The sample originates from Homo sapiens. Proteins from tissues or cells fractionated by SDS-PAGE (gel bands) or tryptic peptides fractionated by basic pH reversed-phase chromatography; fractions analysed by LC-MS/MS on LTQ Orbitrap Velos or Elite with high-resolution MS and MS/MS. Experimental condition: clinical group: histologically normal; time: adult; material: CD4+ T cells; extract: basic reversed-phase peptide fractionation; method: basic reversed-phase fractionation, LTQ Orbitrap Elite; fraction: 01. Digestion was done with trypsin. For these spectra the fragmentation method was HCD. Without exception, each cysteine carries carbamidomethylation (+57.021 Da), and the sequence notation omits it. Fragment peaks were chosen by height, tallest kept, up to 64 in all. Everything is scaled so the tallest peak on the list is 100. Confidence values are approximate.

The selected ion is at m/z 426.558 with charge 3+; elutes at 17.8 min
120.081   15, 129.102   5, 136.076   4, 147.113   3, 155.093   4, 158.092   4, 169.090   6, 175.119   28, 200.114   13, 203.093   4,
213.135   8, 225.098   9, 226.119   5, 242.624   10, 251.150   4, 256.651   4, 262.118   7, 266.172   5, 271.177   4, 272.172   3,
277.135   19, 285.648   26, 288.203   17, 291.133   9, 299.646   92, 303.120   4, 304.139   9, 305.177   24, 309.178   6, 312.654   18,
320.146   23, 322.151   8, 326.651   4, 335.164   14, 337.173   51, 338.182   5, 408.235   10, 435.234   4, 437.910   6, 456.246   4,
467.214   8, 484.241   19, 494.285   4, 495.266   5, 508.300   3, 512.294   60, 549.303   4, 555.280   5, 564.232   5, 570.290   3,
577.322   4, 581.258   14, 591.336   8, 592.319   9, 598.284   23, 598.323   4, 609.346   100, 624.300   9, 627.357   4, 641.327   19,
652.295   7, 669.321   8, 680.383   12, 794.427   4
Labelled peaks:
  175.12 y1 +R
  288.20 y2 +I
  213.14 y3++ +H
  512.29 y4 +S
  256.65 y4++
  609.35 y5 +P
  305.18 y5++
  680.38 y6 +A
  794.43 y7 +N
  200.11 b1 +(carb)-R
  337.17 b2 +H
  169.09 b2++
  484.24 b3 +F
  242.62 b3++
  598.28 b4 +N
  299.65 b4++
  669.32 b5 +A
  335.16 b5++
  158.09 y1-NH3
  271.18 y2-NH3
  408.24 y3-NH3
  494.29 y4-H2O
  495.27 y4-NH3
  591.34 y5-H2O
  592.32 y5-NH3
  320.15 b2-NH3
  467.21 b3-NH3
  581.26 b4-NH3
  291.13 b4-NH3++
  652.30 b5-NH3
  326.65 b5-NH3++
  309.18 a2
  456.25 a3
  570.29 a4
  641.33 a5
  225.10 int(SH)
  251.15 int(HI)
  262.12 int(FN)
  304.14 int(PSH-H2O)
  322.15 int(PSH)
  338.18 int(SHI)
  435.23 int(PSHI)
  120.08 imm(F)
Interpretation: (carb)-RHFNAPSHIR - confident
Elemental formula: C55H84N22O14 | Theoretical neutral mass: 1276.6537 Da | Share of listed intensity explained: 83%